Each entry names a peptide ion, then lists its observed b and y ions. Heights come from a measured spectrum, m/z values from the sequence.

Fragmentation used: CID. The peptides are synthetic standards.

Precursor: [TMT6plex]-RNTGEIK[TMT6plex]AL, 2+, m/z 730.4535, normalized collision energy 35
673.481 : 100 "y4"
664.906 : 90 "b8^2"
629.388 : 78 "b7^2"
787.426 : 36 "b5"
1074.636 : 24 "y8"
560.397 : 16 "y3"
386.271 : 15 "b1"
960.593 : 11 "y7"
900.510 : 10 "b6"
601.362 : 8 "b3"
658.383 : 7 "b4"
859.545 : 7 "y6"
500.314 : 5 "b2"
802.524 : 2 "y5"

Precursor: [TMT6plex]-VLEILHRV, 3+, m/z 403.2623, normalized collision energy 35
411.246 : 100 "y3"
571.365 : 95 "b3"
524.330 : 76 "y4"
684.449 : 72 "b4"
262.669 : 40 "y4^2"
319.211 : 38 "y5^2"
442.323 : 20 "b2"
206.127 : 19 "y3^2"
274.187 : 14 "y2"
637.414 : 11 "y5"
329.239 : 8 "b1"
797.533 : 7 "b5"
467.800 : 6 "b6^2"
383.732 : 3 "y6^2"
440.274 : 2 "y7^2"
545.850 : 2 "b7^2"
766.457 : 1 "y6"

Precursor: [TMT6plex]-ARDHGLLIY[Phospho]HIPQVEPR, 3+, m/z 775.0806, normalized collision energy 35
743.382 : 100 "b10^2"
725.394 : 53 "y6"
1026.535 : 23 "b15^2"
799.924 : 18 "b11^2"
876.453 : 16 "y14^2"
496.796 : 13 "b7^2"
272.172 : 11 "y2"
572.335 : 11 "b3"
674.852 : 11 "b9^2"
709.394 : 9 "b4"
766.416 : 9 "b5"
975.537 : 7 "y8"
440.254 : 6 "b6^2"
553.338 : 6 "b8^2"
666.329 : 6 "y10^2"
838.478 : 6 "y7"
722.871 : 5 "y11^2"
992.584 : 4 "b7"
1075.062 : 4 "b16^2"
1331.651 : 4 "y10"
609.787 : 3 "y9^2"
912.480 : 3 "b13^2"
383.712 : 2 "b5^2"
401.214 : 2 "y3"
488.272 : 2 "y8^2"
500.283 : 2 "y4"
628.341 : 2 "y5"
848.450 : 2 "b12^2"
879.500 : 2 "b6"
962.014 : 2 "b14^2"
1105.668 : 2 "b8"
1218.567 : 2 "y9"
301.207 : 1 "b1"
355.201 : 1 "b4^2"
807.924 : 1 "y13^2"
933.967 : 1 "y15^2"
1348.698 : 1 "b9"
1598.841 : 1 "b11"